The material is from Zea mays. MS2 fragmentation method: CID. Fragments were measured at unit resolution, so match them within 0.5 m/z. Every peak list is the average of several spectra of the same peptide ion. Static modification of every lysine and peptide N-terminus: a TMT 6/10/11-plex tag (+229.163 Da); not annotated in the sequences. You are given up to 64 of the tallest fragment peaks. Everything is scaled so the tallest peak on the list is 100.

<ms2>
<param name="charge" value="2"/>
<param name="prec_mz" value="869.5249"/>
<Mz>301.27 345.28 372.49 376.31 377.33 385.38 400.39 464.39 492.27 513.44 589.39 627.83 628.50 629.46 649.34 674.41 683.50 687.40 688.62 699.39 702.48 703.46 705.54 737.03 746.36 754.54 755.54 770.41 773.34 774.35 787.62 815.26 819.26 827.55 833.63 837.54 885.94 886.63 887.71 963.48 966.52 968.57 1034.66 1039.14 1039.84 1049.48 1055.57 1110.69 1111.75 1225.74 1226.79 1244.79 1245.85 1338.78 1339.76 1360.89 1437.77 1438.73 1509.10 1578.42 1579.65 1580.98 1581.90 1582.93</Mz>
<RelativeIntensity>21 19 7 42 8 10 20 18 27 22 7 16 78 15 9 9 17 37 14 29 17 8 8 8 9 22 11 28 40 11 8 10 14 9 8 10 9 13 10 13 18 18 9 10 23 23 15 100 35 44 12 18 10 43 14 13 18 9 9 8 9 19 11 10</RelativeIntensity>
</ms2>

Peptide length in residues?
Its length is 15 residues.

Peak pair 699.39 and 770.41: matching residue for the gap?
The peaks are 71.02 apart, matching alanine (A) with residue mass 71.04.

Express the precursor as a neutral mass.
It comes to 1737.035 Da, via (m/z − 1.00728) × 2.

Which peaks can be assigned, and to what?
301.27 = b(1), 372.49 = a(2), 385.38 = y(3), 400.39 = b(2), 513.44 = b(3) or y(4), 628.50 = b(4), 629.46 = b(4)+i, 683.50 = y(6), 699.39 = b(5), 754.54 = y(7), 755.54 = y(7)+i, 770.41 = b(6), 966.52 = b(8)-H2O, 968.57 = y(9), 1039.84 = y(10), 1055.57 = b(9), 1110.69 = y(11), 1111.75 = y(11)+i, 1225.74 = y(12), 1226.79 = y(12)+i, 1338.78 = y(13), 1339.76 = y(13)+i, 1437.77 = y(14), 1438.73 = y(14)+i

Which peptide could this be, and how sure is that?
AVLDAATIAGLQPLR, 0.99

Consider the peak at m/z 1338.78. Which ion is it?
m/z 1338.78, ion y(13), the last 13 residues (LDAATIAGLQPLR), charge 1+.